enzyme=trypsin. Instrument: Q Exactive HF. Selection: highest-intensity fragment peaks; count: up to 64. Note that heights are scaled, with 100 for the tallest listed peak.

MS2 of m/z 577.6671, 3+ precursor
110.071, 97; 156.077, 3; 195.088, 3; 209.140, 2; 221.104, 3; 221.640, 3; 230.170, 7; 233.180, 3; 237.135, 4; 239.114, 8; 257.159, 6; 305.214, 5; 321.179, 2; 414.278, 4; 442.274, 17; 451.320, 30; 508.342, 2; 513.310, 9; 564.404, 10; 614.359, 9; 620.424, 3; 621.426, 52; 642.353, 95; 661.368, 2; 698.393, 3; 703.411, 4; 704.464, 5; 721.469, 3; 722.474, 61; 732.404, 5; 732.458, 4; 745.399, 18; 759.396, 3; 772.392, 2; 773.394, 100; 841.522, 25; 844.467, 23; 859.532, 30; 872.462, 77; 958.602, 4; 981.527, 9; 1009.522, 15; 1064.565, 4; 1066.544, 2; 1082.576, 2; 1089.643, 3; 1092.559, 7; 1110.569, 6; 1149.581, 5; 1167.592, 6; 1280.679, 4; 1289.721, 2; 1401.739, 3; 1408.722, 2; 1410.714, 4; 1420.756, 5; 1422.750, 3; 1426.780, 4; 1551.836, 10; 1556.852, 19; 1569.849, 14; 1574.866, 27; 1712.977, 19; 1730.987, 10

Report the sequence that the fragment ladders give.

The precursor's neutral mass is 1729.979 Da, given m/z 577.6671 and charge 3+.

y series, reading in from the C-terminus, initial value water plus a proton (19.018):
y1 451.320: +432.302 = K(+304.21)
y2 564.404: +113.084 = L/I
y3 621.426: +57.022 = G
y4 722.474: +101.048 = T
y5 859.532: +137.058 = H
y6 958.602: +99.070 = V
y7 1089.643: +131.041 = M
y9 1289.721: +200.078 = perhaps A + E (order unknown)
Remaining mass between the last y ion and MH+: 441.27 = H with the terminal +304.21

The b series goes from the N-terminus, and its starting value is a proton (1.007):
b1 442.274: +441.267 = H with the terminal +304.21
b2 513.310: +71.036 = A
b3 642.353: +129.043 = E
b4 773.394: +131.041 = M
b5 872.462: +99.068 = V
b6 1009.522: +137.060 = H
b7 1110.569: +101.047 = T
b8 1167.592: +57.023 = G
b9 1280.679: +113.087 = L/I
Final b -> MH+ less water: 432.30 = K(+304.21)

Matched peptide: [+304.2071]-HAEMVHTGLK[+304.2071]. Calculated mass: 1729.979 Da. Note that the steps do not separate L from I.

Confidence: confident, 99%
Ion assignments: 451.320 [y1]; 564.404 [y2]; 621.426 [y3]; 722.474 [y4]; 859.532 [y5]; 958.602 [y6]; 1089.643 [y7]; 1289.721 [y9]; 442.274 [b1]; 221.640 [b1++]; 513.310 [b2]; 257.159 [b2++]; 642.353 [b3]; 773.394 [b4]; 872.462 [b5]; 1009.522 [b6]; 1110.569 [b7]; 1167.592 [b8]; 1280.679 [b9]; 704.464 [y4-H2O]; 841.522 [y5-H2O]; 1092.559 [b7-H2O]; 1149.581 [b8-H2O]; 414.278 [a1]; 614.359 [a3]; 745.399 [a4]; 844.467 [a5]; 981.527 [a6]; 1082.576 [a7]; 1730.987 [parent]; 209.140 [VH-CO internal]; 221.104 [HT-H2O internal]; 237.135 [VH internal]; 239.114 [HT internal]; 110.071 [imm(H)]; 305.214 [cleaved tag]